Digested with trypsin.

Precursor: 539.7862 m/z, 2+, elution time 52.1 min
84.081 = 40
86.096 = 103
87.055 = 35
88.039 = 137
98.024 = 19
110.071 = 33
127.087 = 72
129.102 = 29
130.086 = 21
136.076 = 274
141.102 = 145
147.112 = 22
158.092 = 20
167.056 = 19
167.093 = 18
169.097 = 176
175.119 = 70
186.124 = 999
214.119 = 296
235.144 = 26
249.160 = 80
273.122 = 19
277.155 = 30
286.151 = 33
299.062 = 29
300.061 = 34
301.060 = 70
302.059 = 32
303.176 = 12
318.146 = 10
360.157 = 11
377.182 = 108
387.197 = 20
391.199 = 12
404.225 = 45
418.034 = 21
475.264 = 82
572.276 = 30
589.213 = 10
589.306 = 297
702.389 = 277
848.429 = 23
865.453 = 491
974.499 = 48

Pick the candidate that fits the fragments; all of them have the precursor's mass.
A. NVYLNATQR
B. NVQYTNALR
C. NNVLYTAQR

A; NVYLNATQR.

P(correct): 99%
Peaks accounted for: imm L/I at 86.096 | a1 at 87.055 | imm Y at 136.076 | y1-NH3 at 158.092 | y1 at 175.119 | a2 at 186.124 | b2 at 214.119 | internal YL-CO at 249.160 | internal YL at 277.155 | y2-NH3 at 286.151 | y2 at 303.176 | b3-NH3 at 360.157 | b3 at 377.182 | y3-NH3 at 387.197 | internal YLN at 391.199 | y3 at 404.225 | y4 at 475.264 | y5-NH3 at 572.276 | y5 at 589.306 | y6 at 702.389 | y7-NH3 at 848.429 | y7 at 865.453